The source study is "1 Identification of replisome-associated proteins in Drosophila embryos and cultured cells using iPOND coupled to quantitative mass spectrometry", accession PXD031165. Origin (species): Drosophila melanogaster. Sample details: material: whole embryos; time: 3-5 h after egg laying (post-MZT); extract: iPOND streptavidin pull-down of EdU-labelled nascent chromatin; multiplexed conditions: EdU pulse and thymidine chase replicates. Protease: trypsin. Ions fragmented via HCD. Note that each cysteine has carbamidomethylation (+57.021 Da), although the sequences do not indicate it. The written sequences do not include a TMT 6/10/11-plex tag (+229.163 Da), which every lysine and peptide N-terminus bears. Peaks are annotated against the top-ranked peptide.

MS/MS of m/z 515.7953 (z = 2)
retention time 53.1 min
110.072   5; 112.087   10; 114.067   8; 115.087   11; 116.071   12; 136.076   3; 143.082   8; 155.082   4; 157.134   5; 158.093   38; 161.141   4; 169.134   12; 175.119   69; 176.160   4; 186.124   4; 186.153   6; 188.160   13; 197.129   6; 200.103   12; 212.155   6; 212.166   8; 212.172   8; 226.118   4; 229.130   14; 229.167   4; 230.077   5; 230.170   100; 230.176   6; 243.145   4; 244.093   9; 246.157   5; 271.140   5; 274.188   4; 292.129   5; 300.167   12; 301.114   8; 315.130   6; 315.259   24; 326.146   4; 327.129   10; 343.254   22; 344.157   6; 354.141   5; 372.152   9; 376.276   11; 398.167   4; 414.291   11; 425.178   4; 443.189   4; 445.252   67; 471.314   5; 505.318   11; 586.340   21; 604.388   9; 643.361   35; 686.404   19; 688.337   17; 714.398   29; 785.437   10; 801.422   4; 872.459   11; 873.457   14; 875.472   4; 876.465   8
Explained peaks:
112.09	Imm-R-NH3
115.09	internal AA-CO
143.08	internal AA
158.09	y(1)-NH3
175.12	y(1)
200.10	internal QA
229.13	y(2)-NH3
230.17	cleaved tag
244.09	internal QD
246.16	y(2)
271.14	internal QAA
300.17	y(3)-NH3
315.13	internal DQA
315.26	a(1)
343.25	b(1)
372.15	internal QDQ
443.19	internal QDQA
445.25	y(4)
471.31	b(2)
586.34	b(3)
686.40	a(4)
688.34	y(6)
714.40	b(4)
785.44	b(5)
Proposed peptide: IQDQAAR
Match confidence: very strong, 99%
PTMs: only the fixed ones
Formula: C40[13C]4H76N13[15N]O14
Precursor error: -0.9 ppm
Intensity explained: 63%
Backbone bonds with an ion: 6 of 6
Protein's organism: Drosophila melanogaster
Observed mass: 1029.576 Da
Residues the ladder does not order: none